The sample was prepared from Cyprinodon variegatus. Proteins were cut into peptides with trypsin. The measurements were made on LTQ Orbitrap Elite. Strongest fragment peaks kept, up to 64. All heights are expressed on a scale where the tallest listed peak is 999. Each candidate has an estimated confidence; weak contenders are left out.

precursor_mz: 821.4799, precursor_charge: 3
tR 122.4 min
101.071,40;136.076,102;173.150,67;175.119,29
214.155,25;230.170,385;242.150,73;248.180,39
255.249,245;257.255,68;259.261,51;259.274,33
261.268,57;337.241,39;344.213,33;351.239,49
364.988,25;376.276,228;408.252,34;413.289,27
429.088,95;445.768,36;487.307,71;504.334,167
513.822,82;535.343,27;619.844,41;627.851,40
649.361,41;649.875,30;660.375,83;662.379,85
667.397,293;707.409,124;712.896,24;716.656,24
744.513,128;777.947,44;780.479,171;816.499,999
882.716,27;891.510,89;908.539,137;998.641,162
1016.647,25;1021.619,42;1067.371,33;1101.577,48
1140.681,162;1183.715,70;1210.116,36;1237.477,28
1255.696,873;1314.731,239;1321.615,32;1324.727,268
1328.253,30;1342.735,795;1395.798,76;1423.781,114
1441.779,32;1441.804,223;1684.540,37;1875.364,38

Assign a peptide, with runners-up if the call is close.
[TMT6plex]-NK[TMT6plex]DPLNDTVVQLYQK[TMT6plex]
Match probability: 0.99
Not ruled out: -

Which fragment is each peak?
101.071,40 imm. Q;136.076,102 imm. Y;173.150,67 ?;175.119,29 ?
214.155,25 int(QL-CO);230.170,385 whole tag;242.150,73 int(QL);248.180,39 ?
255.249,245 ?;257.255,68 ?;259.261,51 ?;259.274,33 ?
261.268,57 ?;337.241,39 ?;344.213,33 b1;351.239,49 b2 2+
364.988,25 ?;376.276,228 y1;408.252,34 ?;413.289,27 ?
429.088,95 ?;445.768,36 ?;487.307,71 y2-NH3;504.334,167 y2
513.822,82 b5 2+;535.343,27 ?;619.844,41 b7-NH3 2+;627.851,40 ?
649.361,41 ?;649.875,30 ?;660.375,83 ?;662.379,85 ?
667.397,293 y3;707.409,124 ?;712.896,24 ?;716.656,24 ?
744.513,128 ?;777.947,44 b10 2+;780.479,171 y4;816.499,999 b3
882.716,27 ?;891.510,89 y5-NH3;908.539,137 y5;998.641,162 ?
1016.647,25 ?;1021.619,42 ?;1067.371,33 ?;1101.577,48 ?
1140.681,162 b6;1183.715,70 ?;1210.116,36 ?;1237.477,28 ?
1255.696,873 b7;1314.731,239 ?;1321.615,32 ?;1324.727,268 ?
1328.253,30 ?;1342.735,795 ?;1395.798,76 ?;1423.781,114 ?
1441.779,32 ?;1441.804,223 ?;1684.540,37 ?;1875.364,38 ?

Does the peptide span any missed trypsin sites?
The number of missed sites is 1: after K2.

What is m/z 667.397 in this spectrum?
m/z 667.397 is due to y3, that is, the last 3 residues (YQK), charge 1+.